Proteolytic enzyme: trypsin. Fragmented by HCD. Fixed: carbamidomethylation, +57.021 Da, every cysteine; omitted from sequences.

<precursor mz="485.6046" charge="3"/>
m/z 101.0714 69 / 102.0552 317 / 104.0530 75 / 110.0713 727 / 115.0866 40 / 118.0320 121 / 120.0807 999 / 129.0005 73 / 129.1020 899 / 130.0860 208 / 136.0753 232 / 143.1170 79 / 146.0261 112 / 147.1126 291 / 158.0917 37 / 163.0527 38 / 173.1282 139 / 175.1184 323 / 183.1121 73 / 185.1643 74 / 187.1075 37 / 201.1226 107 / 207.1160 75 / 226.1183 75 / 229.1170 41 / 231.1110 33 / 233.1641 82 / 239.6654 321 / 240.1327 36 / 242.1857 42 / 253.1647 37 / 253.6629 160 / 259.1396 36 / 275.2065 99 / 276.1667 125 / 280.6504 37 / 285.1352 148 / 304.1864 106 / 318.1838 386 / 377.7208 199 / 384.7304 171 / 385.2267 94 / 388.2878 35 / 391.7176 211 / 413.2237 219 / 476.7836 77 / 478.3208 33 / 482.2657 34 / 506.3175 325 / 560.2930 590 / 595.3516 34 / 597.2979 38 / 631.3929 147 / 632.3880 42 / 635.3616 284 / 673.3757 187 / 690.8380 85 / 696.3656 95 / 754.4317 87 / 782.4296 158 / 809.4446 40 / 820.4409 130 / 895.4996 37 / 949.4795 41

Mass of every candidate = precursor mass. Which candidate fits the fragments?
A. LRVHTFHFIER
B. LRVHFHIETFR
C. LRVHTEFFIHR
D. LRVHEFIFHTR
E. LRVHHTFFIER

The peptide is LRVHEFIFHTR (D). A count of matched b and y ions gives 7 for A, 4 for B, 5 for C, 15 for D and 4 for E.

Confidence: 99%
Fragment annotation:
102.0552: Imm-E
110.0713: Imm-H
120.0807: Imm-F
158.0917: y1-17
175.1184: y1
207.1160: y3(2+)
253.1647: b2-17
253.6629: b4(2+)
259.1396: y2-17
276.1667: y2
280.6504: y4(2+)
285.1352: internal-FH
318.1838: b5(2+)
391.7176: b6(2+)
413.2237: y3
478.3208: a4
506.3175: b4
560.2930: y4
635.3616: b5
673.3757: y5
754.4317: a6
782.4296: b6
820.4409: y6
949.4795: y7